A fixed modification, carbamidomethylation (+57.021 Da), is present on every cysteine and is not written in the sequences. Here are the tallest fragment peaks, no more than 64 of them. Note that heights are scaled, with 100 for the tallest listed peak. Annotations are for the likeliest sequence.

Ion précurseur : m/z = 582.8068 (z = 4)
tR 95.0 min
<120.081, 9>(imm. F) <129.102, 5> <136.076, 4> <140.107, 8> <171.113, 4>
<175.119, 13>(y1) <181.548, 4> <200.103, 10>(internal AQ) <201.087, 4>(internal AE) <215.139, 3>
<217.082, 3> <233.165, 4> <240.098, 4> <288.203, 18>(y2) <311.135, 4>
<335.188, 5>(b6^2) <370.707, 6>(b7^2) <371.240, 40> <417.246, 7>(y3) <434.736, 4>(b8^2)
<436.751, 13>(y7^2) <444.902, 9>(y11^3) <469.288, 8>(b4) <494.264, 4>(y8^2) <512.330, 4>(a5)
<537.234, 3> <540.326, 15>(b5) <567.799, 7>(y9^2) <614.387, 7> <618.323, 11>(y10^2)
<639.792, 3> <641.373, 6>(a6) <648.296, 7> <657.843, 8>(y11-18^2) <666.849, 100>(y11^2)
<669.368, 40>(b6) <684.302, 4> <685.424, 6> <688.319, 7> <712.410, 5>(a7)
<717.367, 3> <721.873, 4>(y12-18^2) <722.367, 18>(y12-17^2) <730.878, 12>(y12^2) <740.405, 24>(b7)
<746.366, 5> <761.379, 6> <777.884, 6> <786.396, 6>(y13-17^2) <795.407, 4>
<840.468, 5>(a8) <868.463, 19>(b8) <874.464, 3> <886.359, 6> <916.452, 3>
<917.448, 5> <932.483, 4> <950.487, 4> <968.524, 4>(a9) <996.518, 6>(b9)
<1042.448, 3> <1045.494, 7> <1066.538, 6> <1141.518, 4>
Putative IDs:
1) LRAQAEAQQPTFDALRDELR, 99%
Formula: C99H162N32O33; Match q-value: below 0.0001; Source protein: Plectin (PLEC, Q15149); Order not fixed by the main ion series: L1-Q4, A14-D17

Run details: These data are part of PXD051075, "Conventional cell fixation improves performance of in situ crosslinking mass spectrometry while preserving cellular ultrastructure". The study covers Escherichia coli and Homo sapiens. Experimental condition: strain: A549; material: cells; treatment: no fixation; dose: 1 mM labeling reagent; time: 30 min labeling; medium: Ham's F-12K with 10% FBS. The protease used was trypsin. The measurements used Orbitrap Eclipse as the mass spectrometer and HCD for fragmentation.